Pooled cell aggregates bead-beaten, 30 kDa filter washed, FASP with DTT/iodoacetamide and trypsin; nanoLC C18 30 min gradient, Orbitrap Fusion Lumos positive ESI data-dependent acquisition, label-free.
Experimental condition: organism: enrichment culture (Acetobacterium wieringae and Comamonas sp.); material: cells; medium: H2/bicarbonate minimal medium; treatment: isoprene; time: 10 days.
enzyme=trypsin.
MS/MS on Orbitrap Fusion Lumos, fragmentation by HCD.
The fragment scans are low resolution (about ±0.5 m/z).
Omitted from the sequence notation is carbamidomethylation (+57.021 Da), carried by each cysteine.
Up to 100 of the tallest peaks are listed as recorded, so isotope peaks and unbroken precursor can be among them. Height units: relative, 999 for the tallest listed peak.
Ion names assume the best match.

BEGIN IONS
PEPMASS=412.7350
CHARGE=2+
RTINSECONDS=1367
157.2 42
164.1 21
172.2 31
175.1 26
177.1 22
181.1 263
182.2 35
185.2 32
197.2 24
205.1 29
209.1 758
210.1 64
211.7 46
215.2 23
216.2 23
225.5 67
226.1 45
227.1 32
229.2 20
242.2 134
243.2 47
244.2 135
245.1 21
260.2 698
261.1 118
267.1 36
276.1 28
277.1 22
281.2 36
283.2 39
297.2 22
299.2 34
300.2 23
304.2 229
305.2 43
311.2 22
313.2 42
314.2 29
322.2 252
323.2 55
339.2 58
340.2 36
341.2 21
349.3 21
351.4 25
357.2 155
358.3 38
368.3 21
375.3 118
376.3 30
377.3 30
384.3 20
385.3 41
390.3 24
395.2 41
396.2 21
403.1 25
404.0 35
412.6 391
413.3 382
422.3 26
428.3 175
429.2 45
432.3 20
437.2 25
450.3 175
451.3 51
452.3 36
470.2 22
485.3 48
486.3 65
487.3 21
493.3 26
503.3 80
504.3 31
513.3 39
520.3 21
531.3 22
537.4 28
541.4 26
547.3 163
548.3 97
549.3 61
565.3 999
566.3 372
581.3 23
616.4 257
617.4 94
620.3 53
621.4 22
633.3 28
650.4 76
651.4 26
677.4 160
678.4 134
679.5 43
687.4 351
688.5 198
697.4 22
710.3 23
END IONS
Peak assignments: 260.2: y2+ +LK; 375.3: y3+ +D; 503.3: y4+ +Q; 616.4: y5+ +I; 687.4: y6+ +A; 209.1: b2+ +HA; 322.2: b3+ +I; 450.3: b4+ +Q; 565.3: b5+ +D; 242.2: y2-H2O+; 357.2: y3-H2O+; 485.3: y4-H2O+; 486.3: y4-NH3+; 304.2: b3-H2O+; 432.3: b4-H2O+; 547.3: b5-H2O+; 181.1: a2+; 376.3: y3+ 13C; 451.3: b4+ 13C; 487.3: y4-NH3+ 13C; 504.3: y4+ 13C; 566.3: b5+ 13C; 617.4: y5+ 13C; 688.5: y6+ 13C
Ranking:
1) HAIQDLK, probability 99%
Mass error: +0.3 ppm; Precursor neutral mass: 823.455 Da